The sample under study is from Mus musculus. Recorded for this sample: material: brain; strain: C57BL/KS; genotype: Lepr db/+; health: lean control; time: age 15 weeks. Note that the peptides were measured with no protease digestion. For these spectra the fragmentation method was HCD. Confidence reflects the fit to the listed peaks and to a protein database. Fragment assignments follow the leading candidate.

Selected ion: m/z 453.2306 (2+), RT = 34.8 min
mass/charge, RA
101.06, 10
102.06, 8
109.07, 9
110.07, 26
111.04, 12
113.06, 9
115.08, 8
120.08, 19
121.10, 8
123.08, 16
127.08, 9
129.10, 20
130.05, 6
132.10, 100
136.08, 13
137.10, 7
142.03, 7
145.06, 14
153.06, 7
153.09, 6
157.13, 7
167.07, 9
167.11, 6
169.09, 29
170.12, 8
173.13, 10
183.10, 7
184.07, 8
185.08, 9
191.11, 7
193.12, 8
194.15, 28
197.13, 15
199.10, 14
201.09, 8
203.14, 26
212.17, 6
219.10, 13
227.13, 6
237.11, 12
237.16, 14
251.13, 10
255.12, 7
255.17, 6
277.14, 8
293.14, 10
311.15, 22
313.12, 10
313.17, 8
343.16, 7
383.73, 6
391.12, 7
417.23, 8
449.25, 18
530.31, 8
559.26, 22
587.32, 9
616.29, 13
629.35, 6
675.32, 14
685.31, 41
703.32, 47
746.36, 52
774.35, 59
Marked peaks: [(132.10, "y1"), (774.35, "b7"), (746.36, "a7"), (703.32, "b6"), (685.31, "b6-H2O"), (203.14, "y2"), (559.26, "b4"), (675.32, "a6"), (616.29, "b5"), (343.16, "b6-H2O++")]
Putative peptide: RWTDGSAL
ID confidence: almost certain, 98%
Could also be: none close
Modified residues: none | Monoisotopic mass: 904.4403 Da | Share of listed intensity explained: 40% | Bond coverage: 4 of 7 | Source protein: Versican core protein (Vcan, Q62059) | Taxon: Mus musculus | Precursor neutral mass: 904.447 Da | Residues the ladder does not order: R1-D4